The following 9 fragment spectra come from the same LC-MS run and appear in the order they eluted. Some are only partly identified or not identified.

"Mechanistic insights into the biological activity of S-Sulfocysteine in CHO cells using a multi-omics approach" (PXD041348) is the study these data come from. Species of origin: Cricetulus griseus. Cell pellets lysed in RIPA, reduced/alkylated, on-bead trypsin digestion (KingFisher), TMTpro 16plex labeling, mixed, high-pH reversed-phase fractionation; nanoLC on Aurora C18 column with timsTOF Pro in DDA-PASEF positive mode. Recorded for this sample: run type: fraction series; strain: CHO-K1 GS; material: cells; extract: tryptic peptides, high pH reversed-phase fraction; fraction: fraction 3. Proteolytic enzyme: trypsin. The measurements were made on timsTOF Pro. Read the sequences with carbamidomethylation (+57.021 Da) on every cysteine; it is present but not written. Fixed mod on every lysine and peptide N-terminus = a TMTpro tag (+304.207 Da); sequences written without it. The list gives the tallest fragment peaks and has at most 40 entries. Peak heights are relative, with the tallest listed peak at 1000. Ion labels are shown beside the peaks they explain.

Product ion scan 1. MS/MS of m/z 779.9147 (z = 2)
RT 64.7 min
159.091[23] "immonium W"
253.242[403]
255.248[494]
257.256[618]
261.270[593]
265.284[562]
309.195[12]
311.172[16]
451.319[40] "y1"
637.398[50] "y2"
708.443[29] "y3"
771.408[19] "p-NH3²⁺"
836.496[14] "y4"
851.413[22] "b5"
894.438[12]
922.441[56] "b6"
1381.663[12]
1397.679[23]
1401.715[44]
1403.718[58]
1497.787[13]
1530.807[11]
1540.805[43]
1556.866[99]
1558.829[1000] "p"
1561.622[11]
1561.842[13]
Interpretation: SCNGQAWK
Certainty: strong
Mass error: -4.5 ppm; Explained intensity: 29%; Precursor neutral mass: 1557.815 Da

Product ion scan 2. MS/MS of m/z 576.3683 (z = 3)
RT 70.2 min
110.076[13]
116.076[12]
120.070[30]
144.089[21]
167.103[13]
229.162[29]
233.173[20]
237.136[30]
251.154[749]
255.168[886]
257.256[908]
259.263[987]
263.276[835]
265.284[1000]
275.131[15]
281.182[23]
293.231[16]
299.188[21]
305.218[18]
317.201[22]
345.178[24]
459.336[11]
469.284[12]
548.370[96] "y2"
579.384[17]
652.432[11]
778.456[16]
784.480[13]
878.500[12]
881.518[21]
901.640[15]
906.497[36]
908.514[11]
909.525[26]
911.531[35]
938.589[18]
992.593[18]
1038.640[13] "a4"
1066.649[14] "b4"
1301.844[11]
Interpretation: KAEEIPK
Certainty: strong
Mass error: +1.2 ppm; Explained intensity: 2%; Precursor neutral mass: 1726.083 Da

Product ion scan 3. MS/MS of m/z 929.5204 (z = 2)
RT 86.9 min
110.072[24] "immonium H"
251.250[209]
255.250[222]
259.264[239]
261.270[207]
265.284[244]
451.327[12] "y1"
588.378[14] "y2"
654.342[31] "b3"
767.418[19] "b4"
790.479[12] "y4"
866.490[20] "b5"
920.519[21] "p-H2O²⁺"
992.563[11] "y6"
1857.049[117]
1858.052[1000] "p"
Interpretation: YADIVTTTTHK
Certainty: strong
Mass error: -12.4 ppm; Explained intensity: 48%; Precursor neutral mass: 1857.026 Da

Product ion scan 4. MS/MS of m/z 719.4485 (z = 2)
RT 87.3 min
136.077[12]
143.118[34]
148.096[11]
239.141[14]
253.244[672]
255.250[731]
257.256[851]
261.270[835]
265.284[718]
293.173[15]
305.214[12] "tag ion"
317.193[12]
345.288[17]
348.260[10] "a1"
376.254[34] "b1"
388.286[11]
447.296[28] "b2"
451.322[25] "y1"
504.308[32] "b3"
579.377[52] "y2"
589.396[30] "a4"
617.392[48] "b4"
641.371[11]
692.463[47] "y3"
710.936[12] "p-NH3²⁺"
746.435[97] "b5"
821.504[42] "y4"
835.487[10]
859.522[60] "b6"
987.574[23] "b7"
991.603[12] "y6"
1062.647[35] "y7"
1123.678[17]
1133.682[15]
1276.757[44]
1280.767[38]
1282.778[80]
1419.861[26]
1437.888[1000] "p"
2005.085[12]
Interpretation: AAGIEIQK
Certainty: strong
Mass error: -1.6 ppm; Explained intensity: 28%; Precursor neutral mass: 1436.882 Da

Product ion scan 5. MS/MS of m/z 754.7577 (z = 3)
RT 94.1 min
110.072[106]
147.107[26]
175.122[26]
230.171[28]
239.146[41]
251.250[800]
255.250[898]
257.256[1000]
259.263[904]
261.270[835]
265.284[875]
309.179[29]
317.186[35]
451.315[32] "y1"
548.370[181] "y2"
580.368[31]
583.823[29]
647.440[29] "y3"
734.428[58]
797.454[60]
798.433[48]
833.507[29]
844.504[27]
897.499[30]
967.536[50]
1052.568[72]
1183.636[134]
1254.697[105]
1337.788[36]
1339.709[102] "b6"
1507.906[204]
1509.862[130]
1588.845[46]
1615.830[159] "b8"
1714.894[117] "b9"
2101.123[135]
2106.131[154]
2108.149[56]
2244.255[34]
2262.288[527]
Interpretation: ECKPTDFEVPK
Certainty: strong
Mass error: -1.5 ppm; Explained intensity: 8%; Precursor neutral mass: 2261.251 Da
Likely interfering peptide: GLGHQVATDALVAM[Oxidation]EK (3+), giving b5 797.454, y4 798.433, y5 897.499, b9 1183.636

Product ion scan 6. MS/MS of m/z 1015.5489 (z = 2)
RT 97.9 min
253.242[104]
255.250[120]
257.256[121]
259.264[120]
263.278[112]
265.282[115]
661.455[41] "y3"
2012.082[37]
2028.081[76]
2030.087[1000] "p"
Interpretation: AGLNCSTETMPIK
Certainty: weak
Precursor neutral mass: 2029.083 Da

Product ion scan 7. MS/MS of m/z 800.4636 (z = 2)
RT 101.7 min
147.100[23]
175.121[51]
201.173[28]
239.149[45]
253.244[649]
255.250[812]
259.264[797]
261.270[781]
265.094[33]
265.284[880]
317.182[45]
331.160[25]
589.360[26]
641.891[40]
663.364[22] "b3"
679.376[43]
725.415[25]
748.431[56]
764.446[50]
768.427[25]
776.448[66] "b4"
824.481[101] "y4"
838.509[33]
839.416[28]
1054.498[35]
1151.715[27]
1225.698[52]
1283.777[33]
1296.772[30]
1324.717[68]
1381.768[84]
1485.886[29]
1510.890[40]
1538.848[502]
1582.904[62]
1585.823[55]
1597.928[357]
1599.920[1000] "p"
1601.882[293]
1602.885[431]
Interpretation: TEQLPFEK
Certainty: strong
Mass error: -2.4 ppm; Explained intensity: 15%; Precursor neutral mass: 1598.913 Da

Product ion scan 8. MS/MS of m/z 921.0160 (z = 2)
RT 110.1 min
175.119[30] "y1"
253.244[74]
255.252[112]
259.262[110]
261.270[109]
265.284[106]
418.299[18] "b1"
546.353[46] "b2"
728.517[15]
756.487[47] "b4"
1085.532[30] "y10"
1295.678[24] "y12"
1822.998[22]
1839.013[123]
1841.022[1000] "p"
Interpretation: LQPLPPECVGSAIR
Certainty: strong
Mass error: -1.5 ppm; Explained intensity: 64%; Precursor neutral mass: 1840.017 Da

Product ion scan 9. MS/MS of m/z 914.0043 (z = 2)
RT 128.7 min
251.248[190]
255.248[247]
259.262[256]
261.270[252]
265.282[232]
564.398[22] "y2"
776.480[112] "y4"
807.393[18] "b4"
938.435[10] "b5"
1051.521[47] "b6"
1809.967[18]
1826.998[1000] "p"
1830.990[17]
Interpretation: CNLDMIPDLK
Certainty: strong
Mass error: +0.7 ppm; Explained intensity: 50%; Precursor neutral mass: 1825.994 Da